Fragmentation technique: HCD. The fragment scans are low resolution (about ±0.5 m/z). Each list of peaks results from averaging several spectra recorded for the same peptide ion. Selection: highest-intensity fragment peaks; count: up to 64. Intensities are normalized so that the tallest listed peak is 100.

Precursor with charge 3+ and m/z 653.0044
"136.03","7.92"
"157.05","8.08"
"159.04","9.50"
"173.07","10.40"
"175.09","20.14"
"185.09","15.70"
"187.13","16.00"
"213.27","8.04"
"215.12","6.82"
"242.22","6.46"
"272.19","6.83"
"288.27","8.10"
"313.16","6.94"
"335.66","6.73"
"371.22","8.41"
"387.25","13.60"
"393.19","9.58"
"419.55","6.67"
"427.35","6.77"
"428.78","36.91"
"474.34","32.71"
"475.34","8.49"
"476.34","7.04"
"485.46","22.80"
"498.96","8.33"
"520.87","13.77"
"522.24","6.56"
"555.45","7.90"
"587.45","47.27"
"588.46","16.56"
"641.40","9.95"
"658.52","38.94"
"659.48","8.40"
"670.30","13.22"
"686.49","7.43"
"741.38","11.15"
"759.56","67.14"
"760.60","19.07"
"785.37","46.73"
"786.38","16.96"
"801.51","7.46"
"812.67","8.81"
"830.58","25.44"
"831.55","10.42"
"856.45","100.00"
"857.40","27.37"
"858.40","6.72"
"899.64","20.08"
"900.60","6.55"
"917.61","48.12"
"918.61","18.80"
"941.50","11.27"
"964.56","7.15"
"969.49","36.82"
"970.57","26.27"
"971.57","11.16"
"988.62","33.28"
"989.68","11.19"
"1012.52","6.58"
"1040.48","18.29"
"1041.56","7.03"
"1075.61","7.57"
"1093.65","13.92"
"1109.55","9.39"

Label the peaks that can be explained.
- y1, 175.09
- y2, 288.27
- y4, 474.34
- y5, 587.45
- y6, 658.52
- y7, 759.56
- y8, 830.58
- y9, 917.61
- y10, 988.62
- b2, 272.19
- b6, 670.30
- b6^2, 335.66
- b7, 785.37
- b7^2, 393.19
- b8, 856.45
- b8^2, 428.78
- b9, 969.49
- b9^2, 485.46
- b10, 1040.48
- b10^2, 520.87
- y9-H2O, 899.64
- b4-NH3, 427.35
- b11-H2O, 1109.55
- b11-H2O^2, 555.45
- b3 or y3, 387.25
- b13-H2O^2 or y6-NH3, 641.40
- y4 isotope, 475.34
- y5 isotope, 588.46
- y6 isotope, 659.48
- y7 isotope, 760.60
- b7 isotope, 786.38
- y8 isotope, 831.55
- b8 isotope, 857.40
- y9 isotope, 918.61
- b9 isotope, 970.57
- y10 isotope, 989.68
- b10 isotope, 1041.56

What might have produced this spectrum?
* DRDGPEDALASATALSVIR	confident, 99%

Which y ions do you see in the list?
y1, y2, y4, y5, y6, y7, y8, y9 and y10.

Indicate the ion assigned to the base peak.
It is b8 at m/z 856.45: the first 8 residues (DRDGPEDA), charge 1+.